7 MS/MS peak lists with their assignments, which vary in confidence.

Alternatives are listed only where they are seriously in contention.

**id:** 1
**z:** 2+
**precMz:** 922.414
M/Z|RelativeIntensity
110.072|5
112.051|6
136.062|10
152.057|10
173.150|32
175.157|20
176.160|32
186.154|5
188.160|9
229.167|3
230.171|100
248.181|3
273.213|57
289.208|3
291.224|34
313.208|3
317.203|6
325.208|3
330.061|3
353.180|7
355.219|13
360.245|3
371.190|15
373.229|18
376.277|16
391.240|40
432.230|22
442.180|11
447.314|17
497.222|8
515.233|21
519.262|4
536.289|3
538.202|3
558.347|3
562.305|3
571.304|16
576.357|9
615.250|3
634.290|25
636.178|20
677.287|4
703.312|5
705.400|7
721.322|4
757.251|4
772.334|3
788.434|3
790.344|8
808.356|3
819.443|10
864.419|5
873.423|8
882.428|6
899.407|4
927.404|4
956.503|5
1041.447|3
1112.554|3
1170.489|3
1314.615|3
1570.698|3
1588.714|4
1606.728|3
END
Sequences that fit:
1) [+229.1629]-SDSDSS[+79.9663]HNEEAK[+229.1629]: 85%
2) [+229.1629]-SDSDS[+79.9663]SHNEEAK[+229.1629]: 15%
The doubt is over which residue is modified.
Peaks accounted for for the first candidate: 110.07 is immonium H, 230.17 is tag ion, 289.21 is a1, 317.20 is b1, 376.28 is y1, 432.23 is b2, 447.31 is y2, 519.26 is b3, 558.35 is y3-H2O, 576.36 is y3, 634.29 is b4, 703.31 is b5-H2O, 705.40 is y4, 721.32 is b5, 790.34 is b6-H3PO4, 819.44 is y5, 873.42 is p-H3PO4 2+, 927.40 is b7-H3PO4, 956.50 is y6, 1041.45 is b8-H3PO4, 1112.55 is y8-H3PO4, 1170.49 is b9-H3PO4, 1314.62 is y10-H3PO4

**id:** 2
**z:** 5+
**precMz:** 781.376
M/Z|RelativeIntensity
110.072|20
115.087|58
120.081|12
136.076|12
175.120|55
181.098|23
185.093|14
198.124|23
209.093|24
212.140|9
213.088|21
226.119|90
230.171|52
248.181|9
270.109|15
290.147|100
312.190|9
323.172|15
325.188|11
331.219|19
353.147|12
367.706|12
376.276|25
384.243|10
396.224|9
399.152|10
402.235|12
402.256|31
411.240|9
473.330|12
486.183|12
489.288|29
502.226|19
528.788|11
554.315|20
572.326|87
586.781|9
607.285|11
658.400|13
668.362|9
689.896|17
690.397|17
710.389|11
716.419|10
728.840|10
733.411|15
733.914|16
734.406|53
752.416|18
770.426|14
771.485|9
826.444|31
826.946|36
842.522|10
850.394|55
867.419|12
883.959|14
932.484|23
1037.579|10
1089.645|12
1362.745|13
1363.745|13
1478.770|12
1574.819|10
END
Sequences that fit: unassigned

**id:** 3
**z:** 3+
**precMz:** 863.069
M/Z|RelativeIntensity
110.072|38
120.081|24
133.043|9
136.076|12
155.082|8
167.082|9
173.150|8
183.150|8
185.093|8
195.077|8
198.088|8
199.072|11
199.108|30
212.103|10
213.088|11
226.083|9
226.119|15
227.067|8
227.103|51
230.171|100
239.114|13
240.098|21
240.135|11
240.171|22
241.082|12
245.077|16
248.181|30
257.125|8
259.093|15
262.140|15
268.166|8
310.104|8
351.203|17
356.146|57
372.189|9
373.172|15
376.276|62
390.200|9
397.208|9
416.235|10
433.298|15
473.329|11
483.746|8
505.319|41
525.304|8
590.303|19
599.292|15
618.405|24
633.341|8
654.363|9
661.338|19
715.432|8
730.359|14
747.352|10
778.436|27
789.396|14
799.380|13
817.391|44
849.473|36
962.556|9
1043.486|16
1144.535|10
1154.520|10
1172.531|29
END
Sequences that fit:
1) [+229.1629]-GESSASS[+79.9663]PEEPEEIAC[+57.0215]LEK[+229.1629]: 50%
2) [+229.1629]-GESSAS[+79.9663]SPEEPEEIAC[+57.0215]LEK[+229.1629]: 45%
The doubt is over which residue is modified.
Peaks accounted for for the first candidate: 133.04 is immonium C(cam), 230.17 is tag ion, 356.15 is int PEE, 376.28 is y1, 416.24 is b2, 505.32 is y2, 590.30 is b4, 618.41 is y3, 633.34 is a5, 661.34 is b5, 730.36 is b6-H2O, 778.44 is y4, 817.39 is b7-H3PO4, 849.47 is y5, 962.56 is y6, 1043.49 is b9-H3PO4, 1172.53 is b10-H3PO4

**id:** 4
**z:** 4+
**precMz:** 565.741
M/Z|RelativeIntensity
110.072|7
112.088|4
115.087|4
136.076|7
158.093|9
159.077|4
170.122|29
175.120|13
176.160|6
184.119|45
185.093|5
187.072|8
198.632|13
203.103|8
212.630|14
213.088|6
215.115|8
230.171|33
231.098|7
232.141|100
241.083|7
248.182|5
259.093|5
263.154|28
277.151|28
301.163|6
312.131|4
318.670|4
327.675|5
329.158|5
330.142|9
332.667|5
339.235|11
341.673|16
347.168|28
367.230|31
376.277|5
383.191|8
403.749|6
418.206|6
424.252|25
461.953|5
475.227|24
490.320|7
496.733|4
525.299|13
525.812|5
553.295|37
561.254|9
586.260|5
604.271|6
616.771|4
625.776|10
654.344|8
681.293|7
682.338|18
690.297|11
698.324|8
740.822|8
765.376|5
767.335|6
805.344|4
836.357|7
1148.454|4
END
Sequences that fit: no peptide assigned

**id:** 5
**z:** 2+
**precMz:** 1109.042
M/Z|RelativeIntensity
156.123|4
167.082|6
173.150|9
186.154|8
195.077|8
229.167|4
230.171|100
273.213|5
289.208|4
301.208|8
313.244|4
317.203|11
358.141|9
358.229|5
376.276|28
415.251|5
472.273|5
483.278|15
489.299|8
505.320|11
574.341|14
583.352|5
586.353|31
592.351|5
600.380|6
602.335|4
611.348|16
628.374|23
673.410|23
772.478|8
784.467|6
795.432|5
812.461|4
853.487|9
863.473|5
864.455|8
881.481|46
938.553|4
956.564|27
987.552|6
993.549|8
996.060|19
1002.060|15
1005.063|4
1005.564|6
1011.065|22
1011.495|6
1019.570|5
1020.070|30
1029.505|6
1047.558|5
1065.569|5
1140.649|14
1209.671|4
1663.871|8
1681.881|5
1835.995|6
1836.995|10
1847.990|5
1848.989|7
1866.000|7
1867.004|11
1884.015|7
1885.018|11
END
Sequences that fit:
1) [+229.1629]-AGGGRPSS[+79.9663]PSPSVVS[+79.9663]EK[+229.1629]: 95%
Peaks accounted for: 230.17 is tag ion, 273.21 is a1, 301.21 is b1, 358.23 is b2, 376.28 is y1, 415.25 is b3, 472.27 is b4, 505.32 is y2, 574.34 is y3-H3PO4, 600.38 is a5, 611.35 is b5-NH3, 628.37 is b5, 673.41 is y4-H3PO4, 772.48 is y5-H3PO4, 784.47 is a7, 795.43 is b7-NH3, 812.46 is b7, 881.48 is b8-H3PO4, 956.56 is y7-H3PO4, 1065.57 is b10-H3PO4, 1140.65 is y9-H3PO4

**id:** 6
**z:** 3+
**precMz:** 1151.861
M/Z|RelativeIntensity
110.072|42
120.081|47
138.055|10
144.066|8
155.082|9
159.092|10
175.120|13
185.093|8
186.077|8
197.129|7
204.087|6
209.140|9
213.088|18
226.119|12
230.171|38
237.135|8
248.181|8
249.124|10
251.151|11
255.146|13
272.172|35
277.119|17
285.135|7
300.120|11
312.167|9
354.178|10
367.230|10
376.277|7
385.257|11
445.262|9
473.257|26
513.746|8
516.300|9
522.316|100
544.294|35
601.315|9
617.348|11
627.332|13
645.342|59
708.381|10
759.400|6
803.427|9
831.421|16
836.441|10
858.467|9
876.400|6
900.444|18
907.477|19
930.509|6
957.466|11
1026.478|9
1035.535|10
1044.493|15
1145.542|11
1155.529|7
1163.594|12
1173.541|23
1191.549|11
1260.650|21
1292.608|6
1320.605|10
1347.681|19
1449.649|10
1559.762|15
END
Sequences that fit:
1) [+229.1629]-GGEATWS[+79.9663]GSEFEISFPDSPGAQAQADHLPR: 50%
2) [+229.1629]-GGEATWSGS[+79.9663]EFEISFPDSPGAQAQADHLPR: 40%
3) [+229.1629]-GGEATWSGSEFEIS[+79.9663]FPDSPGAQAQADHLPR: 10%
The doubt is over which residue is modified.
Peaks accounted for for the first candidate: 110.07 is immonium H, 120.08 is immonium F, 155.08 is int PG, 159.09 is immonium W, 175.12 is y1, 185.09 is int SP, 213.09 is int PD, 226.12 is int PGA, 230.17 is tag ion, 249.12 is int EF-CO, 251.15 is int HL, 255.15 is y2-NH3, 272.17 is y2, 277.12 is int EF, 300.12 is int PDS, 354.18 is int PGAQ, 385.26 is y3, 445.26 is a3, 473.26 is b3, 516.30 is a4, 522.32 is y4, 544.29 is b4, 617.35 is a5, 627.33 is b5-H2O, 645.34 is b5, 708.38 is y6, 803.43 is a6, 831.42 is b6, 836.44 is y7, 900.44 is b7-H3PO4, 907.48 is y8, 957.47 is b8-H3PO4, 1035.54 is y9, 1044.49 is b9-H3PO4, 1163.59 is y11, 1173.54 is b10-H3PO4, 1191.55 is y22-NH3 2+, 1260.65 is y12, 1320.61 is b11-H3PO4, 1347.68 is y13, 1449.65 is b12-H3PO4, 1559.76 is y15

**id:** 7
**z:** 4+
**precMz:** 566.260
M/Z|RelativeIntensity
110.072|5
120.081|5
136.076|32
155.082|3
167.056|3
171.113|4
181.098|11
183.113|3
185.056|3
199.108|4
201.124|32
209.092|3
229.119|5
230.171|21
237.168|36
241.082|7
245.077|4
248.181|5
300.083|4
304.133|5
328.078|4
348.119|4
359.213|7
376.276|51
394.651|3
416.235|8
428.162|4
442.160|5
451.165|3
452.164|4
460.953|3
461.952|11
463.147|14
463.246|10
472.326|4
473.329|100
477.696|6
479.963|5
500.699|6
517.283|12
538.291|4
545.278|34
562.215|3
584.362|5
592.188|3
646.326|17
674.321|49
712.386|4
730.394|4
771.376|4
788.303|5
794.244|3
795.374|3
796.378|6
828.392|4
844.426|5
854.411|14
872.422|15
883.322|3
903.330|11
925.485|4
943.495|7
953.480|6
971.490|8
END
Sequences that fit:
1) [+229.1629]-EGEEPTVYS[+79.9663]DDEEPK[+229.1629]: 80%
2) [+229.1629]-EGEEPTVY[+79.9663]SDDEEPK[+229.1629]: 15%
The doubt is over which residue is modified.
Peaks accounted for for the first candidate: 136.08 is immonium Y, 171.11 is int PT-CO, 181.10 is int PT-H2O, 183.11 is int TV-H2O, 199.11 is int PT, 201.12 is int TV, 230.17 is tag ion, 237.17 is y2 2+, 245.08 is int DE, 359.21 is b1, 376.28 is y1, 416.24 is b2, 473.33 is y2, 517.28 is a3, 545.28 is b3, 584.36 is y3-H2O, 646.33 is a4, 674.32 is b4, 771.38 is b5, 844.43 is a6, 854.41 is b6-H2O, 872.42 is b6, 943.50 is a7, 953.48 is b7-H2O, 971.49 is b7

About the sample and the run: This one is from Mus musculus.